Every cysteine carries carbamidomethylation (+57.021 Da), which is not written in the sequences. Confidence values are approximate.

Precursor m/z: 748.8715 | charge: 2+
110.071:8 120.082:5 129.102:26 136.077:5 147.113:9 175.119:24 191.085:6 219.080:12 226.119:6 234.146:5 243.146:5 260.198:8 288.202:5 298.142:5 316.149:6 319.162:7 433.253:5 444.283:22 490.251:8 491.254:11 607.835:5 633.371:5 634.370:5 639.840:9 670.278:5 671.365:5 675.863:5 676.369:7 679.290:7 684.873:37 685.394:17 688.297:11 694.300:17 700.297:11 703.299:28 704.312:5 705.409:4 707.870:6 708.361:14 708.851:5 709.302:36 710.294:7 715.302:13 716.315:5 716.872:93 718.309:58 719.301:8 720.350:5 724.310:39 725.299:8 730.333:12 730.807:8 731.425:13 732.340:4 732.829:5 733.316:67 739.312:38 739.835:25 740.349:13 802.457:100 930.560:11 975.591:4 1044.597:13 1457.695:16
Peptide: M(ox)ASM(ox)NKPAFQAIR (0.99)
PTMs: oxidation on M1 and oxidation on M4; Molecular formula: C63H105N19O19S2; Calculated monoisotopic mass: 1495.7276 Da; Error: +0.6 ppm; Share of listed intensity explained: 31%; Bonds covered: 8 of 12; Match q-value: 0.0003; Protein match: Activating signal cointegrator 1 complex subunit 3 (ASCC3, Q8N3C0); Position in protein: 1538-1550; Precursor neutral mass: 1495.728 Da; Residues the ladder does not order: M1-A2, S3-M4, F9-A11
Identified fragments: y1+ (175.119), y2+ (288.202), y5+ (634.370), y6+ (705.409), y7+ (802.457), y8+ (930.560), y9+ (1044.597), y11++ (639.840), b2+ (219.080), y11-CH4SO++ (607.835), a2+ (191.085), p-CH4SO++ (716.872), p-NH3++ (740.349), F immonium (120.082)

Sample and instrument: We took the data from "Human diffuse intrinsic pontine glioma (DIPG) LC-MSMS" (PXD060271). The specimen is from Homo sapiens. Whole cell lysates pulled down with anti-Flag affinity gel; eluates run on SDS-PAGE, Coomassie-stained, all bands excised and in-gel digested; LC-MS/MS on Q Exactive HF; proteins searched against human UniProt at 1% FDR. Conditions of this sample: material: cells; extract: anti-Flag immunoprecipitation. Proteins were digested with trypsin. Precursors were fragmented using HCD; instrument: Q Exactive HF.